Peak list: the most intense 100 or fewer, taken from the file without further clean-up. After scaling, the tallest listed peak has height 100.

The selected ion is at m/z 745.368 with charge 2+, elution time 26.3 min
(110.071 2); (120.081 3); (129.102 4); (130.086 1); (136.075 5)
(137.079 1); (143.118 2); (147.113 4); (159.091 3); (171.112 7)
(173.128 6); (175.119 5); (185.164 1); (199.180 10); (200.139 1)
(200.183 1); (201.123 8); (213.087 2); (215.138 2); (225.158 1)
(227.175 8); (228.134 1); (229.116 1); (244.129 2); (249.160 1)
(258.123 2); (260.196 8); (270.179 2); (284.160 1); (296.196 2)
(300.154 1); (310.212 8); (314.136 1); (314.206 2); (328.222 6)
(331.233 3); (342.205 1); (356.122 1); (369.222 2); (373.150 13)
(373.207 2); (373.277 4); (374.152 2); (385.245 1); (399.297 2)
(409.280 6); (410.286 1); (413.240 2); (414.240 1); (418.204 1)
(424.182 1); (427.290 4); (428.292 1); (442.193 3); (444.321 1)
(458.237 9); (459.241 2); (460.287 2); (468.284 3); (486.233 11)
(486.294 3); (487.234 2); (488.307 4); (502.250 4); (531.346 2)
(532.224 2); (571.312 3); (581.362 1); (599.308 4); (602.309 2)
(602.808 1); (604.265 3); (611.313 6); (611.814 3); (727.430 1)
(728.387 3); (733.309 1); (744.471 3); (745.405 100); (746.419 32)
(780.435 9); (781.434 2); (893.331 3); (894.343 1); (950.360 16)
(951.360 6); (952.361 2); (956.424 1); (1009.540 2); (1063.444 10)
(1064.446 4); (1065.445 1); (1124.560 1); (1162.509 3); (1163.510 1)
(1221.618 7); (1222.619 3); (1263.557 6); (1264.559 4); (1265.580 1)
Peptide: IITVIGC(cam)EGENER
Estimated confidence: 99%
Alternatives: none in contention
Theoretical neutral mass: 1488.7242 Da; Bond coverage: 9 of 12; Precursor neutral mass: 1488.721 Da
Annotation: 175.12: y1+; 199.18: a2+; 200.18: a2+ 13C; 227.18: b2+; 270.18: VIG internal; 296.20: ITV-H2O internal; 310.21: b3-H2O+; 314.21: ITV internal; 328.22: b3+; 399.30: a4+; 409.28: b4-H2O+; 410.29: b4-H2O+ 13C; 418.20: y3+; 427.29: b4+; 428.29: b4+ 13C; 532.22: y9++; 604.27: y5+; 733.31: y6+; 893.33: y7+; 950.36: y8+; 951.36: y8+ 13C; 952.36: y8+ 13C2; 1063.44: y9+; 1064.45: y9+ 13C; 1065.45: y9+ 13C2; 1162.51: y10+; 1163.51: y10+ 13C; 1263.56: y11+; 1264.56: y11+ 13C

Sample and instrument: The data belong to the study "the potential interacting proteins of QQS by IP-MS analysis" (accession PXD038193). The analysed material came from Arabidopsis thaliana. Digestion protease: trypsin. MS2 spectra: HCD, acquired on LTQ.